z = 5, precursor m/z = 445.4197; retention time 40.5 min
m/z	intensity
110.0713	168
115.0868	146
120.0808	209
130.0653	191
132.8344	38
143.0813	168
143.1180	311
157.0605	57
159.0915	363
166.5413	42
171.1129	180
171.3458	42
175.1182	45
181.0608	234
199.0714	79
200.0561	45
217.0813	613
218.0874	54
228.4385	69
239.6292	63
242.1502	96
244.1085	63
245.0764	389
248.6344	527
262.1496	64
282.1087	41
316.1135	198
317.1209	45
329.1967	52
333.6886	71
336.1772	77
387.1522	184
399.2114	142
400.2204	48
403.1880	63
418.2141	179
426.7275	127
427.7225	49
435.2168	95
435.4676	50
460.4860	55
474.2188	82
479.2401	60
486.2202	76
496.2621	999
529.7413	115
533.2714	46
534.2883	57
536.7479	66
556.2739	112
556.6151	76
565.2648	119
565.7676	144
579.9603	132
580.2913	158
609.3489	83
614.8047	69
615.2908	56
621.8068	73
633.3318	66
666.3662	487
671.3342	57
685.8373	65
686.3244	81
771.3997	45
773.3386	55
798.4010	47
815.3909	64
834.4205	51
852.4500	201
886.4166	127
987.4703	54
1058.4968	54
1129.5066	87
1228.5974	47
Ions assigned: 110.0713 [immonium H], 115.0868 [AA-CO internal], 143.0813 [AA internal], 143.1180 [AV-CO internal], 159.0915 [immonium W], 171.1129 [AV internal], 175.1182 [y1], 217.0813 [a2], 239.6292 [y4-H2O(2+)], 242.1502 [AAV internal], 244.1085 [WG internal], 245.0764 [b2], 248.6344 [y4(2+)], 262.1496 [y2], 316.1135 [b3], 333.6886 [y6(2+)], 387.1522 [b4], 399.2114 [y3], 418.2141 [y7-NH3(2+)], 426.7275 [y7(2+)], 479.2401 [y4-NH3], 486.2202 [b5], 496.2621 [y4], 556.2739 [y15(3+)], 579.9603 [y16(3+)], 580.2913 [y16(3+) iso1], 609.3489 [y5], 666.3662 [y6], 686.3244 [b14(2+)], 798.4010 [y14(2+)], 852.4500 [y7]
Candidate peptides:
1. DEAAVAAGHHPDSLWGLPHSR [0.99]
Modified residues: none
Formula: C97H143N31O30
Calculated mass: 2222.0617 Da
Bond coverage: 13 of 20
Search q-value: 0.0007
Observed mass: 2222.062 Da
Order not shown by the fragments: D1-E2, G8-L14

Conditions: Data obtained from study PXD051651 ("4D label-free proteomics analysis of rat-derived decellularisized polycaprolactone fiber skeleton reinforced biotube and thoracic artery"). The analysed material came from Rattus norvegicus. Sample details: material: decellularized polycaprolactone fiber reinforced biotube. Enzymatic digestion was performed using trypsin. Instrument = Orbitrap Fusion; fragmentation = HCD.